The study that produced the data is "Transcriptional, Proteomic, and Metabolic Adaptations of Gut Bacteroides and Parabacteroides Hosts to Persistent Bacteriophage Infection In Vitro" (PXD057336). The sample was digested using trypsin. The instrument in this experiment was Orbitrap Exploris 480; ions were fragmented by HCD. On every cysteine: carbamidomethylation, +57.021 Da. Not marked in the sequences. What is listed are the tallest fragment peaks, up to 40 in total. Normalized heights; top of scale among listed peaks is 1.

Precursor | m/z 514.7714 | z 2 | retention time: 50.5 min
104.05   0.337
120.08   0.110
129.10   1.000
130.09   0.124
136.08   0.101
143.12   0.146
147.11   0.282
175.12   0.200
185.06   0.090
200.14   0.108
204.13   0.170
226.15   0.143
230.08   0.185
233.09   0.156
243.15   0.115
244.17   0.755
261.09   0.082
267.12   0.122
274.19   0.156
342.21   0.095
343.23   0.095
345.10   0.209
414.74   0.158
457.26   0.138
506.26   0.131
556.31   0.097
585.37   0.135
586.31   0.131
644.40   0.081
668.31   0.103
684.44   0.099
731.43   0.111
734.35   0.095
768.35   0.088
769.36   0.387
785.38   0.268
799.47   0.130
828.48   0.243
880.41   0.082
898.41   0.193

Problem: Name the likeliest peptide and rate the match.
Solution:
- DNDVNKVPK | 99%

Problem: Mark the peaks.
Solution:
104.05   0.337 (unknown)
120.08   0.110 (unknown)
129.10   1.000 (y1-H2O)
130.09   0.124 (y1-NH3)
136.08   0.101 (unknown)
143.12   0.146 (unknown)
147.11   0.282 (y1)
175.12   0.200 (unknown)
185.06   0.090 (unknown)
200.14   0.108 (unknown)
204.13   0.170 (unknown)
226.15   0.143 (y2-H2O)
230.08   0.185 (b2)
233.09   0.156 (unknown)
243.15   0.115 (unknown)
244.17   0.755 (y2)
261.09   0.082 (unknown)
267.12   0.122 (unknown)
274.19   0.156 (unknown)
342.21   0.095 (int VNK)
343.23   0.095 (y3)
345.10   0.209 (b3)
414.74   0.158 (unknown)
457.26   0.138 (y8^2)
506.26   0.131 (precursor-NH3^2)
556.31   0.097 (unknown)
585.37   0.135 (y5)
586.31   0.131 (unknown)
644.40   0.081 (unknown)
668.31   0.103 (unknown)
684.44   0.099 (y6)
731.43   0.111 (unknown)
734.35   0.095 (unknown)
768.35   0.088 (b7-NH3)
769.36   0.387 (unknown)
785.38   0.268 (b7)
799.47   0.130 (y7)
828.48   0.243 (unknown)
880.41   0.082 (unknown)
898.41   0.193 (unknown)

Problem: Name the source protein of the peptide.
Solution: Glucosamine-6-phosphate deaminase (nagB, A6LHV2, Parabacteroides distasonis), residues 175 to 183; number of other genes with the same peptide: 2.

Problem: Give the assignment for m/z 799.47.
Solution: What appears at m/z 799.47 is y7, namely the last 7 residues (DVNKVPK), charge 1+.

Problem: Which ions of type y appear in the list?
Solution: y1, y2, y3, y5, y6, y7 and y8.

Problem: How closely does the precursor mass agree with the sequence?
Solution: The m/z should be 514.7722 in theory, so the error is -1.5 ppm.